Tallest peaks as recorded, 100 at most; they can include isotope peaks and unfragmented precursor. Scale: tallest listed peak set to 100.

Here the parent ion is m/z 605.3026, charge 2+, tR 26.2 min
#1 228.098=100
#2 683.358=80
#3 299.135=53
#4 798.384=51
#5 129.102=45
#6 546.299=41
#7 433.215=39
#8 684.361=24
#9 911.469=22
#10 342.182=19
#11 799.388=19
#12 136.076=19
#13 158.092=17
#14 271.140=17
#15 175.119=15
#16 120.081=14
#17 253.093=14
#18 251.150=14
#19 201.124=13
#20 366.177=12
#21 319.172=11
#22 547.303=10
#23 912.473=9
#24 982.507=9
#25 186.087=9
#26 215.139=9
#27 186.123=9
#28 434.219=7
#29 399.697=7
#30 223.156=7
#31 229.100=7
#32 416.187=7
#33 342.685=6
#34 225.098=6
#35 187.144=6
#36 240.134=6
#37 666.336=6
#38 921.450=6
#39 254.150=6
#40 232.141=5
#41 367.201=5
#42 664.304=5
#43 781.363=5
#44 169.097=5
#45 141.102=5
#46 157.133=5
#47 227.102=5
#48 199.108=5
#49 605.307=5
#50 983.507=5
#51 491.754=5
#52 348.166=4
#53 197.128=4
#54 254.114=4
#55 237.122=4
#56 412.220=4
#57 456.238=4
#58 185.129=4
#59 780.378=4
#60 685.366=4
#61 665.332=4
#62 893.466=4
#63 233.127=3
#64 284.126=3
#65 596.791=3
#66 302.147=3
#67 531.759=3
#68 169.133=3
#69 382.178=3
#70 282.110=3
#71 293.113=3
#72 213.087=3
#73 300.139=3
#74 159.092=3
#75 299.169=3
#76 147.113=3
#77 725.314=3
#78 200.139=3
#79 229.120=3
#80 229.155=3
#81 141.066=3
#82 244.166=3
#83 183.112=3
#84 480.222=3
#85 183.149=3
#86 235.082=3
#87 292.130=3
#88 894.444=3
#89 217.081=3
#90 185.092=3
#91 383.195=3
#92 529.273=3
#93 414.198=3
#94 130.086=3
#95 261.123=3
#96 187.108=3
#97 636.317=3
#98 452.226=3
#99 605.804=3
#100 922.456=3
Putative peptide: [+42.0106]-ANALDHLNSGR (high, 99%)
PTMs: acetylation on the N-terminus | Formula: C49H80N18O18 | Monoisotopic mass: 1208.5898 Da | Precursor mass error: +0.7 ppm | Share of listed intensity explained: 75% | Bonds covered: 9 of 10 | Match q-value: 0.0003 | Protein match: Pyruvate kinase (AA0117_g11114, A0A4Q4N3X5) | Observed mass: 1208.591 Da | Residues the ladder does not order: A1-N2
Ion assignments:
  157.133 int AL-CO
  158.092 y1-NH3
  175.119 y1
  185.129 int AL
  186.087 int NA
  201.124 int LD-CO
  223.156 int HL-CO
  225.098 int DH-CO
  228.098 b2
  229.100 b2 isotope
  229.120 int LD
  232.141 y2
  251.150 int HL
  253.093 int DH
  271.140 a3
  282.110 b3-NH3
  299.135 b3
  299.169 int NAL
  300.139 b3 isotope
  302.147 y3-NH3
  319.172 y3
  342.182 y6++
  342.685 y6++ isotope
  366.177 int LDH
  399.697 y7++
  412.220 b4
  414.198 int NALD
  416.187 y4-NH3
  433.215 y4
  434.219 y4 isotope
  452.226 int HLNS
  456.238 y8++
  480.222 int DHLN
  491.754 y9++
  529.273 y5-NH3
  546.299 y5
  547.303 y5 isotope
  596.791 precursor-NH3++
  605.307 precursor++
  605.804 precursor++ isotope
  664.304 b6
  666.336 y6-NH3
  683.358 y6
  684.361 y6 isotope
  685.366 y6 2nd isotope
  780.378 y7-H2O
  781.363 y7-NH3
  798.384 y7
  799.388 y7 isotope
  893.466 y8-H2O
  894.444 y8-NH3
  911.469 y8
  912.473 y8 isotope
  982.507 y9
  983.507 y9 isotope

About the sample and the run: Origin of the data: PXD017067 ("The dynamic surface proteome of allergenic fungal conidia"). The study profiles surface-exposed and secreted proteins of allergenic fungal conidia by trypsin shaving, comparing the Aspergillus fumigatus surface proteome across growth temperatures and germination stages, and extends the comparison to Alternaria alternata, Penicillium rubens and Cladosporium herbarum. Proteolysis: trypsin. Instrument | Q Exactive.